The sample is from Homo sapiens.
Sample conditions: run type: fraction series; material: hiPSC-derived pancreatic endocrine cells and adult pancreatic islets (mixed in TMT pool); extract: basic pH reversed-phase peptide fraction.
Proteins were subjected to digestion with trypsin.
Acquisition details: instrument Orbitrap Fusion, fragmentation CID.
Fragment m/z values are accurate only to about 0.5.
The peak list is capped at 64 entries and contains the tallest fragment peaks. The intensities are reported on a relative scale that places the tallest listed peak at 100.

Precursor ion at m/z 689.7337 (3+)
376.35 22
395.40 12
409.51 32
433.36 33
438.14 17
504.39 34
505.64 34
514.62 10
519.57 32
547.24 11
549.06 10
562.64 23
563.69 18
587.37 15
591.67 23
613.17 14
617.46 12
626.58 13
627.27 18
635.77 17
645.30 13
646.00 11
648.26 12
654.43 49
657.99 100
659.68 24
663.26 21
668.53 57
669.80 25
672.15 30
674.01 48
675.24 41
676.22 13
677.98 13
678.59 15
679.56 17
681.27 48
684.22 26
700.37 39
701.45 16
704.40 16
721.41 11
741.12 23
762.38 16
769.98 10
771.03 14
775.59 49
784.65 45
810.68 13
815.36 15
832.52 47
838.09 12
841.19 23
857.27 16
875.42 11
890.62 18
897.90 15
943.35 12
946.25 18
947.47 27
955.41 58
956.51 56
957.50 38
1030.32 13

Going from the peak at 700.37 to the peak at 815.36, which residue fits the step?
The gap amounts to 114.99; the matching residue is aspartate (D) at residue mass 115.03.

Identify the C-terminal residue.
Arginine, i.e. R.

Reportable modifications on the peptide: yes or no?
Yes, list a TMT 6/10/11-plex tag on the N-terminus and a TMT 6/10/11-plex tag on K1.

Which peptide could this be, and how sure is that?
[TMT6plex]-K[TMT6plex]TEGYSGADISIIVR - very strong

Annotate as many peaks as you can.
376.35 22 unknown
395.40 12 unknown
409.51 32 b3^2+
433.36 33 unknown
438.14 17 unknown
504.39 34 unknown
505.64 34 unknown
514.62 10 unknown
519.57 32 b5^2+
547.24 11 unknown
549.06 10 unknown
562.64 23 unknown
563.69 18 unknown
587.37 15 y5 or b1
591.67 23 b7^2+
613.17 14 unknown
617.46 12 unknown
626.58 13 unknown
627.27 18 unknown
635.77 17 unknown
645.30 13 unknown
646.00 11 unknown
648.26 12 unknown
654.43 49 unknown
657.99 100 unknown
659.68 24 unknown
663.26 21 unknown
668.53 57 unknown
669.80 25 unknown
672.15 30 unknown
674.01 48 unknown
675.24 41 unknown
676.22 13 unknown
677.98 13 unknown
678.59 15 unknown
679.56 17 unknown
681.27 48 unknown
684.22 26 unknown
700.37 39 y6
701.45 16 y6 isotope
704.40 16 unknown
721.41 11 unknown
741.12 23 y14^2+ or b10^2+
762.38 16 unknown
769.98 10 unknown
771.03 14 unknown
775.59 49 unknown
784.65 45 b11^2+
810.68 13 unknown
815.36 15 y7
832.52 47 unknown
838.09 12 unknown
841.19 23 b12^2+
857.27 16 unknown
875.42 11 unknown
890.62 18 unknown
897.90 15 unknown
943.35 12 unknown
946.25 18 unknown
947.47 27 unknown
955.41 58 unknown
956.51 56 unknown
957.50 38 unknown
1030.32 13 unknown